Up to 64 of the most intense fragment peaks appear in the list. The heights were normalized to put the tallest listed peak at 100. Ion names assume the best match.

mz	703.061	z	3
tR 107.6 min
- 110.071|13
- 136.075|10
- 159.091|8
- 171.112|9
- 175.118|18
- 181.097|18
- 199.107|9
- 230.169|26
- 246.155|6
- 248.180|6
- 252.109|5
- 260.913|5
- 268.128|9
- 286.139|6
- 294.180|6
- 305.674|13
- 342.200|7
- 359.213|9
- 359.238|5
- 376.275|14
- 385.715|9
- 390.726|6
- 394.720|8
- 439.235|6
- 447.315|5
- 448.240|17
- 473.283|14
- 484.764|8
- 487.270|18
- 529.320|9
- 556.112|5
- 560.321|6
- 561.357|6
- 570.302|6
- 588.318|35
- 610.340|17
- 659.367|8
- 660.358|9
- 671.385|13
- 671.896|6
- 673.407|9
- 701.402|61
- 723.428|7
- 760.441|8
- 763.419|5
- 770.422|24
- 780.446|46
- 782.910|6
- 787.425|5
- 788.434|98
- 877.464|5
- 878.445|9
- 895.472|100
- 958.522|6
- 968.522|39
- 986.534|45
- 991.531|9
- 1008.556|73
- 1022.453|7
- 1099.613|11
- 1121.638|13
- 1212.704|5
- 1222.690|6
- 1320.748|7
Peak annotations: 175.118 y1 +R, 246.155 y2 +A, 359.238 y3 +I, 473.283 y4 +N, 610.340 y5 +H, 305.674 y5(2+), 723.428 y6 +L, 780.446 y7 +G, 390.726 y7(2+), 895.472 y8 +N[+0.9840], 448.240 y8(2+), 1008.556 y9 +I, 1121.638 y10 +I, 1222.690 y11 +T, 359.213 b1 +[+229.1629]-E, 487.270 b2 +Q, 588.318 b3 +T, 701.402 b4 +L, 788.434 b5 +S, 986.534 b7 +PT, 1099.613 b8 +I, 1212.704 b9 +I, 763.419 y7-NH3, 878.445 y8-NH3, 991.531 y9-NH3, 570.302 b3-H2O, 770.422 b5-H2O, 968.522 b7-H2O, 958.522 b16-NH3(2+), 560.321 a3, 673.407 a4, 760.441 a5, 171.112 internal GL, 181.097 internal PT-H2O, 199.107 internal PT, 252.109 internal HN, 268.128 internal SPT-H2O, 286.139 internal SPT, 342.200 internal IIN[+0.9840], 110.071 Imm-H, 230.169 tag ion
Assignment: [+229.1629]-EQTLSPTIIN[+0.9840]GLHNIAR
Match confidence: firm, 99%
Modified residues: a TMT 6/10/11-plex tag on the N-terminus and deamidation on N10; Monoisotopic mass: 2106.1636 Da; Explained intensity: 83%; Backbone bonds with an ion: 16 of 16; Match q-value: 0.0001; Source protein: Protein transport protein Sec31A (SEC31A, A0ABI7YAX8); Organism: Felis catus; Precursor neutral mass: 2106.161 Da

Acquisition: Sample from Felis catus. Recorded for this sample: material: kidney cortex. The peptides come from proteins digested with trypsin. The spectra were recorded on Orbitrap Fusion Lumos.